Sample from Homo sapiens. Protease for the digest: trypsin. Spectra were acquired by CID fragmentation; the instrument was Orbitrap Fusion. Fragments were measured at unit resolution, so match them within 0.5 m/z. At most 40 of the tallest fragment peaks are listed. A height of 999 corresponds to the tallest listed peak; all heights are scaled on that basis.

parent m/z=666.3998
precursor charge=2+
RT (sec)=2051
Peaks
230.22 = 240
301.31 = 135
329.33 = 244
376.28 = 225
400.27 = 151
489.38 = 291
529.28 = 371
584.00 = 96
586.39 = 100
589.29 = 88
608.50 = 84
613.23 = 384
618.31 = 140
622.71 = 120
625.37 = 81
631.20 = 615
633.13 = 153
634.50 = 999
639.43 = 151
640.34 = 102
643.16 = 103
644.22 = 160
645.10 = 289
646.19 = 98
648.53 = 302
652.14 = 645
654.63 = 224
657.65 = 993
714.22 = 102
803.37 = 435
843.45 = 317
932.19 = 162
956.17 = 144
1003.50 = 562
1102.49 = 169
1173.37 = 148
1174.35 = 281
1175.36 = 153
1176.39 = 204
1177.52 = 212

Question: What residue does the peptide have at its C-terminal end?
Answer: Lysine, symbol K.

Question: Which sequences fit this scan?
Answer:
1. (tmt)-VAEGQELK(tmt)	99%

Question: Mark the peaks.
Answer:
  376.28 y_1
  489.38 y_2
  618.31 y_3
  803.37 y_5
  1003.50 y_7
  329.33 b_1
  400.27 b_2
  529.28 b_3
  586.39 b_4
  843.45 b_6
  301.31 a_1
  657.65 precursor-H2O++

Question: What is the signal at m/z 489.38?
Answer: At m/z 489.38: y_2, corresponding to the last 2 residues (LK), charge 1+.